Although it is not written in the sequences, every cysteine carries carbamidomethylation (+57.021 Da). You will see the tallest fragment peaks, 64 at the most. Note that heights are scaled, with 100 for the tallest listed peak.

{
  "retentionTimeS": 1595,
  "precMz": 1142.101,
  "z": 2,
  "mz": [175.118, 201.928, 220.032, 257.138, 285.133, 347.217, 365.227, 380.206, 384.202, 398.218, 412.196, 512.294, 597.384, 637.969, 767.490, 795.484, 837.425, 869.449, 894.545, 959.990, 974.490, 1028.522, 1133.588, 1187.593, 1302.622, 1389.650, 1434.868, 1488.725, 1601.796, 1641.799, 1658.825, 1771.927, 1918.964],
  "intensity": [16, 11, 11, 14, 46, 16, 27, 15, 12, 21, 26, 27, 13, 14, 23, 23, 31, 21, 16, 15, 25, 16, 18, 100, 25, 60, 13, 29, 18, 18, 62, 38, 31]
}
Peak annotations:
ion	m/z
y1	175.12
internal HF-CO	257.14
internal HF	285.13
b3-H2O	347.22
b3	365.23
internal VHF	384.20
internal HFL	398.22
b4	512.29
a7	767.49
b7	795.48
y7	837.43
b8	894.55
y18++	959.99
y8	974.49
y19++	1028.52
prec-NH3++	1133.59
y11	1187.59
y12	1302.62
y13	1389.65
y14	1488.73
y15	1601.80
y16-NH3	1641.80
y16	1658.83
b17	1771.93
y18	1918.96
Peptide call: KVHFLGLVSDGGVHSHTSHLR
Reliability: 99%
PTMs: none
Elemental formula: C101H159N33O28
Monoisotopic mass: 2282.2032 Da
Matched intensity: 85%
Bonds covered: 13 of 20
Protein: 2,3-bisphosphoglycerate-independent phosphoglycerate mutase (gpmI, A5FJ26)
Position in protein: 109-129
Species: Flavobacterium johnsoniae
Measured neutral mass: 2282.187 Da

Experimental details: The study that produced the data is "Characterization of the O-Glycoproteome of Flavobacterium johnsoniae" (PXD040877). The specimen is from Flavobacterium johnsoniae UW101. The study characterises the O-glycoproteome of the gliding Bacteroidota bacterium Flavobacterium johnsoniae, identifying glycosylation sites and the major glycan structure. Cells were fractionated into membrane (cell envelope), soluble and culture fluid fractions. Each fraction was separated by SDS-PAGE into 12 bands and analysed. Sample details: strain: UW101; material: soluble fraction; extract: SDS-PAGE gel bands, trypsin digest. Protease for the digest: trypsin. Data were collected on Orbitrap Fusion Lumos.